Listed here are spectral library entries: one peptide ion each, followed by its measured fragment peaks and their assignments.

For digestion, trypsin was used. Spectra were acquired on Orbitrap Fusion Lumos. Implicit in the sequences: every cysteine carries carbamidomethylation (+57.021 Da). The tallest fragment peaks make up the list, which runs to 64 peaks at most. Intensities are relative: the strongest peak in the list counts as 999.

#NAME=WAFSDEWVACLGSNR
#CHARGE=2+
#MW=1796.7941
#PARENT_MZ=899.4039
120.081 176 "F immonium"
130.065 192
132.080 32
158.096 114
159.091 317 "W immonium"
170.060 62
175.118 85 "y1"
185.107 56
187.086 33
191.118 27
207.113 23 "int(FS-CO)"
213.102 98
230.128 332 "a2"
232.074 25 "int(AC)"
232.111 25
235.108 37 "int(FS)"
241.097 143
245.077 38 "int(DE)"
258.123 486 "b2"
270.121 23
272.135 36 "y2-NH3"
274.120 22 "int(CL)"
316.129 32 "int(EW)"
331.143 37 "int(VAC)"
332.114 62
350.134 60 "int(FSD)"
360.172 54
376.194 56 "y3"
405.192 71 "b3"
416.189 33 "y4-NH3"
431.158 39 "int(DEW)"
433.215 245 "y4"
479.178 33 "int(FSDE)"
505.195 23
518.187 45 "int(SDEW)"
529.271 30 "y5-NH3"
546.299 155 "y5"
550.216 33
572.217 51
589.231 64
617.252 29
637.260 26
665.256 24
672.270 29
689.305 45 "y6-NH3"
691.278 52
706.328 378 "y6"
708.294 28 "a6"
718.285 27 "b6-H2O"
719.280 30
736.298 70 "b6"
760.337 44 "y7-NH3"
777.365 999 "y7"
859.404 22 "y8-NH3"
876.435 774 "y8"
1044.479 40
1062.511 622 "y9"
1173.545 56 "y10-H2O"
1174.532 29 "y10-NH3"
1191.554 381 "y10"
1306.583 193 "y11"
1393.614 478 "y12"
1540.680 315 "y13"
1611.730 68 "y14"
$$$$
Estimated probability: 0.99

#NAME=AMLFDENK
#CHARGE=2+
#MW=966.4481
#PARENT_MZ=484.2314
102.055 22 "E immonium"
104.053 49 "M immonium"
110.071 62
120.081 359 "F immonium"
127.086 999
129.102 147 "y1-H2O"
136.075 19
147.113 67 "y1"
155.044 19
172.116 26
175.090 928 "a2"
175.115 78
183.113 45
186.058 37
201.123 27
203.084 409 "b2"
209.092 22
217.137 116
226.118 70
233.165 145
244.092 21 "int(EN)"
244.129 67 "y2-NH3"
245.077 81 "int(DE)"
246.123 26
249.123 38
261.156 370 "y2"
263.102 87 "int(FD)"
274.118 45
277.118 88
316.168 42 "b3"
347.203 83
355.160 39
359.120 41 "int(DEN)"
360.103 37
372.184 179 "y3-H2O"
376.186 87 "int(LFD)"
383.194 19 "y6^2"
385.255 19
390.197 130 "y3"
392.144 74 "int(FDE)"
451.238 21
470.190 26
478.245 57
479.246 81
480.243 91
488.202 41 "y4-NH3"
499.269 48
505.225 393 "y4"
507.173 36
591.275 34
608.283 24
609.289 48
617.258 20
635.262 30 "y5-NH3"
643.339 22
652.292 777 "y5"
685.368 18
730.343 22
747.360 19 "y6-H2O"
748.355 25 "y6-NH3"
765.375 888 "y6"
855.431 21
896.416 61 "y7"
900.480 18
$$$$
Estimated probability: 0.99

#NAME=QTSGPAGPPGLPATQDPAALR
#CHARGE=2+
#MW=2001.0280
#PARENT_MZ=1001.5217
115.086 18
127.086 20 "int(GP-CO)"
141.101 20 "int(PA-CO)"
155.080 60 "int(GP)"
156.339 16
169.096 17 "int(PA)"
175.118 55 "y1"
184.107 19
212.103 23 "b2-H2O"
226.117 44 "int(GPA)"
230.112 24 "b2"
240.132 18 "int(PAA)"
240.169 25
242.113 28 "int(SGP)"
252.133 32 "int(GPP)"
269.161 20
288.203 23 "y2"
297.156 18
309.155 24 "int(GPPG)"
313.150 21 "int(SGPA)"
337.222 69
339.127 29
354.176 35
357.139 47 "b4-NH3"
365.221 80
374.168 19 "b4"
394.244 23
422.238 44
426.193 29
453.207 20 "b5-H2O"
454.192 21 "b5-NH3"
477.242 19 "int(PAGPPG)"
493.273 21
496.249 21
510.299 26 "y5-NH3"
513.230 38 "int(PATQD)"
520.281 30 "y10^2"
524.250 39 "b6-H2O"
525.229 47 "b6-NH3"
527.328 999 "y5"
562.333 29
564.241 26
581.264 48 "b7-H2O"
582.250 49 "b7-NH3"
590.329 32
642.353 30 "y6"
647.360 19
653.858 35 "y13^2"
770.423 32 "y7"
814.942 22 "y17^2"
843.937 19
871.460 35 "y8"
877.439 88
945.472 20 "b11-H2O"
992.514 49 "precursor-H2O^2"
1039.550 785 "y10"
1152.629 36 "y11"
1209.661 93 "y12"
1306.710 286 "y13"
1385.765 20 "y14-H2O"
1403.761 602 "y14"
1460.783 145 "y15"
1461.765 72
1686.872 25
$$$$
Estimated probability: 0.99